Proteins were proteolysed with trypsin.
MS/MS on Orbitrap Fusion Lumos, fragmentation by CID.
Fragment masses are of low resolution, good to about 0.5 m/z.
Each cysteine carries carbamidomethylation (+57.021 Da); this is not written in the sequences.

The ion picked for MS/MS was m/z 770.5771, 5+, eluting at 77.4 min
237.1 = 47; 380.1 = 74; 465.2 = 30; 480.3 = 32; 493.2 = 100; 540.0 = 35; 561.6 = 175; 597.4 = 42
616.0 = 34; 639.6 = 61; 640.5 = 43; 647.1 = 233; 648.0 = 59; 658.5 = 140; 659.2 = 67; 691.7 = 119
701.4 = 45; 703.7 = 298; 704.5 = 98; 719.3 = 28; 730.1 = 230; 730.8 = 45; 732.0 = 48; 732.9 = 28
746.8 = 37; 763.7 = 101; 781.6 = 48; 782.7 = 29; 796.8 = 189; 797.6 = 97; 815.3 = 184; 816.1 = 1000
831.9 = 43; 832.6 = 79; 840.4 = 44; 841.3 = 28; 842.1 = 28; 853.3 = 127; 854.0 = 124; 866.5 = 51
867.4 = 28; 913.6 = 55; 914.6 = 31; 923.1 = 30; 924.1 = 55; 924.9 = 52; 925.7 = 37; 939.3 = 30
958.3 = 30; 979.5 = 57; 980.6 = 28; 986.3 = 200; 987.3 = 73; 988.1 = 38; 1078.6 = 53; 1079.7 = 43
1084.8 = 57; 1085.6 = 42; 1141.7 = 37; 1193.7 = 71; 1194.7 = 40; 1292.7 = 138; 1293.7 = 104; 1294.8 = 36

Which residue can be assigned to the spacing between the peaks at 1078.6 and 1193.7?
A gap of 115.1 fits aspartate (D), residue mass 115.0.

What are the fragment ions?
658.5 = y17 3+, 691.7 = y18 3+, 730.1 = y19 3+, 763.7 = y20 3+, 796.8 = y21 3+, 853.3 = y23 3+, 380.1 = b3, 493.2 = b4, 719.3 = b6, 866.5 = b7, 979.5 = b8, 1078.6 = b9, 1193.7 = b10, 1292.7 = b11, 647.1 = b11 2+, 703.7 = b12 2+, 701.4 = b6-H2O, 237.1 = a2, 867.4 = b7 isotope, 980.6 = b8 isotope, 1079.7 = b9 isotope, 1194.7 = b10 isotope, 1293.7 = b11 isotope

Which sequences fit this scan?
TYDLPEFLVDVLGVTDVGAYFPHSVTYHPSCHGR (confidence 99%)